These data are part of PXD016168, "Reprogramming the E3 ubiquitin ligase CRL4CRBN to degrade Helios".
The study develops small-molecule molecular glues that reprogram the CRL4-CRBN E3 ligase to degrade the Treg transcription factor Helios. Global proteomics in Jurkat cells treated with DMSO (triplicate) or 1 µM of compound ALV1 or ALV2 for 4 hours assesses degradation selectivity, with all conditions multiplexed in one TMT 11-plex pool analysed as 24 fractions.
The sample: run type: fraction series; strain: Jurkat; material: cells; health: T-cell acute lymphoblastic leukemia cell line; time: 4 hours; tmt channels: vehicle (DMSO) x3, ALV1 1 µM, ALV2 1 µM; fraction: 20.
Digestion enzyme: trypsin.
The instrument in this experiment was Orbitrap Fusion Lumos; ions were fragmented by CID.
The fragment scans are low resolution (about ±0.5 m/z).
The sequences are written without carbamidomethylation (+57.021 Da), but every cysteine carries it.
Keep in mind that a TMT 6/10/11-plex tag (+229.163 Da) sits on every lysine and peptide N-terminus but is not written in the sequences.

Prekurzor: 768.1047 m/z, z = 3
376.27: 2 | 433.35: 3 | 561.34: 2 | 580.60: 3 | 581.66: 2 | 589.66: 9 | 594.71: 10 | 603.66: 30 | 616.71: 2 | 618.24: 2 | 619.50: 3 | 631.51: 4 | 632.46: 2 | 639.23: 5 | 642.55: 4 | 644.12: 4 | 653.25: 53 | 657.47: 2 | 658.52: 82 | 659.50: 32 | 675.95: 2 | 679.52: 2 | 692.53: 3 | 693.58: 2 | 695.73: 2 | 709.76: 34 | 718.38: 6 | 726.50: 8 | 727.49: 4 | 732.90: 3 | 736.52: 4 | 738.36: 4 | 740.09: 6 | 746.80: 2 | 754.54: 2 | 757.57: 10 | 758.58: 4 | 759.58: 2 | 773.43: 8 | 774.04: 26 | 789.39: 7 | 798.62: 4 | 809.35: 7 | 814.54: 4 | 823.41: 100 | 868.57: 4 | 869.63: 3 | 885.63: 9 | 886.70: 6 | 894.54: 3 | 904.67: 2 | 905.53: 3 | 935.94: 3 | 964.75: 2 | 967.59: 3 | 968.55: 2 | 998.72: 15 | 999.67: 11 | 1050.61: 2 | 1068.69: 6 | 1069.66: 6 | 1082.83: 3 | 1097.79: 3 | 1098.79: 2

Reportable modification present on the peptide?
No, nothing to report.

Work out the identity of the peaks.
376.27: y1 | 433.35: y2 | 658.52: y4 | 757.57: y5 | 885.63: y6 | 998.72: y7 | 1097.79: y8 | 726.50: b4 | 967.59: b6 | 1068.69: b7 | 603.66: b8²⁺ | 653.25: b9²⁺ | 709.76: b10²⁺ | 773.43: b11²⁺ | 823.41: b12²⁺ | 868.57: y6-NH3 | 1050.61: b7-H2O | 594.71: b8-H2O²⁺ or b8-NH3²⁺ | 659.50: y4 M+1 | 727.49: b4 M+1 | 758.58: y5 M+1 | 886.70: y6 M+1 | 968.55: b6 M+1 | 999.67: y7 M+1 | 1098.79: y8 M+1

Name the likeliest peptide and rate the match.
- AYFDLQTHVIQVPQGK (confidence 0.99)

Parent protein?
PHD finger protein 10 (PHF10, Q8WUB8), residues 224 to 239.

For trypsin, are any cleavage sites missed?
None present.

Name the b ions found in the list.
b4, b6, b7, b8, b9, b10, b11 and b12.